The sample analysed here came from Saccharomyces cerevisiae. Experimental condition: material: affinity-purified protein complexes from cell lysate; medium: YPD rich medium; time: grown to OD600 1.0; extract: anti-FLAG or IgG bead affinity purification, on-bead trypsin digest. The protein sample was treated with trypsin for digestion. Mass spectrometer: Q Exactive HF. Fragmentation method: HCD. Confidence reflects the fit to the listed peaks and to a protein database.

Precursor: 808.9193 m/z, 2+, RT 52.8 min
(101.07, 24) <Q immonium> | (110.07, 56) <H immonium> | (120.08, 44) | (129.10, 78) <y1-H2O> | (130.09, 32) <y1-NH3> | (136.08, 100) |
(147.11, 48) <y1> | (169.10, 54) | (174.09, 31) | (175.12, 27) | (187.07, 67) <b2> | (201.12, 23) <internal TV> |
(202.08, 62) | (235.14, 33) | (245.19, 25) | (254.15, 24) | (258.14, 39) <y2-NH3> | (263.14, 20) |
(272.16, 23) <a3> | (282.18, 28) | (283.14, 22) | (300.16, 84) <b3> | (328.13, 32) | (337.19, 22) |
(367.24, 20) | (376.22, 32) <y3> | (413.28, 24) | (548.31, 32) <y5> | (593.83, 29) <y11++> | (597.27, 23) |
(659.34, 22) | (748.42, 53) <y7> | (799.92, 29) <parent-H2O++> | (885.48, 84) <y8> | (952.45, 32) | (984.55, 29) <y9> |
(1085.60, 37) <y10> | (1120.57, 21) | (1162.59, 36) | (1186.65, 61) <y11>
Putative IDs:
#1 EGLMTTVHSLTATQK (0.99)
Modified residues: none; Calculated mass: 1615.8240 Da; Precursor mass error: +0.1 ppm; Intensity explained: 55%; Bonds covered: 10 of 14; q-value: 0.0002; Protein: Glyceraldehyde-3-phosphate dehydrogenase 3 (TDH3, P00359); Residues: 170-184; Organism: Saccharomyces cerevisiae; Precursor neutral mass: 1615.824 Da; Cleavage: one end was not made by the enzyme; Residues whose order the peaks leave open: E1-G2, S9-L10, T11-A12, T13-Q14